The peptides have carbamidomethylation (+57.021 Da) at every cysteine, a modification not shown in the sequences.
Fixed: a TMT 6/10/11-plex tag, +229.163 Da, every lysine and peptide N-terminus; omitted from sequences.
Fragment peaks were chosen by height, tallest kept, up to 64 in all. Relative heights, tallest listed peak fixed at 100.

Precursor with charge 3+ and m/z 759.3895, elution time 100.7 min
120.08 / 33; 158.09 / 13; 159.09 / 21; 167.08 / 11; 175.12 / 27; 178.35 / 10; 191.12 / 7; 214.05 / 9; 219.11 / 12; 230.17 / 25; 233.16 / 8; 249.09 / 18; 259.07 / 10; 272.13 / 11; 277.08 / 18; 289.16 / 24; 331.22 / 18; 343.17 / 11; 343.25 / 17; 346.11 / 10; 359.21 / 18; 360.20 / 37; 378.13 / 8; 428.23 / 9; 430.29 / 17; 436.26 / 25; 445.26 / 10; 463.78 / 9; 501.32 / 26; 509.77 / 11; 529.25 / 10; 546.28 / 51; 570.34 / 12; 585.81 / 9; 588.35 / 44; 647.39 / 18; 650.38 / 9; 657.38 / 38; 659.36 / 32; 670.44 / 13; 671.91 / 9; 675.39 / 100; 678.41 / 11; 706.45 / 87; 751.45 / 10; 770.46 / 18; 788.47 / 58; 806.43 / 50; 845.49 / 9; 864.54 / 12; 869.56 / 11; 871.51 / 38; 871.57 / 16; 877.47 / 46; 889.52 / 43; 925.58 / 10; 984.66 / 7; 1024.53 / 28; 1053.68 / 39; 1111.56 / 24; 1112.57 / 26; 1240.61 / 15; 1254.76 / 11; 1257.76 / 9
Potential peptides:
1) LSASSLTM(+15.99)ESFAFLWAGGR, confident, 99%
Monoisotopic mass: 2275.1510 Da | Error: -1.9 ppm | Matched intensity: 70% | Backbone bonds with an ion: 17 of 18 | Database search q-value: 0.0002 | Precursor neutral mass: 2275.147 Da | Stretches of unproven order: none
Peak annotations: 120.08 -> immonium F | 158.09 -> y1-NH3+ | 159.09 -> immonium W | 175.12 -> y1+ | 191.12 -> internal-FA-CO | 219.11 -> internal-FA | 230.17 -> intact tag | 249.09 -> internal-TM(+15.99) | 259.07 -> internal-M(+15.99)E-H2O | 272.13 -> y3-NH3+ | 277.08 -> internal-M(+15.99)E | 289.16 -> y3+ | 343.17 -> y4-NH3+ | 343.25 -> b1+ | 360.20 -> y4+ | 378.13 -> internal-TM(+15.99)E | 430.29 -> b2+ | 501.32 -> b3+ | 529.25 -> y5-NH3+ | 546.28 -> y5+ | 570.34 -> b4-H2O+ | 588.35 -> b4+ | 647.39 -> a5+ | 657.38 -> b5-H2O+ | 659.36 -> y6+ | 675.39 -> b5+ | 770.46 -> b6-H2O+ | 788.47 -> b6+ | 806.43 -> y7+ | 871.51 -> b7-H2O+ | 877.47 -> y8+ | 889.52 -> b7+ | 1024.53 -> y9+ | 1111.56 -> y10+ | 1112.57 -> y10+ isotope | 1240.61 -> y11+

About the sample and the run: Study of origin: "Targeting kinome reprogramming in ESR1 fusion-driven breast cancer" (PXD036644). The study's record names Homo sapiens and Mus musculus. Sample details: material: patient-derived xenograft tumor; clinical group: ER-positive breast cancer; fraction: 04. The proteins were cleaved with trypsin. MS/MS on LTQ Orbitrap, fragmentation by HCD.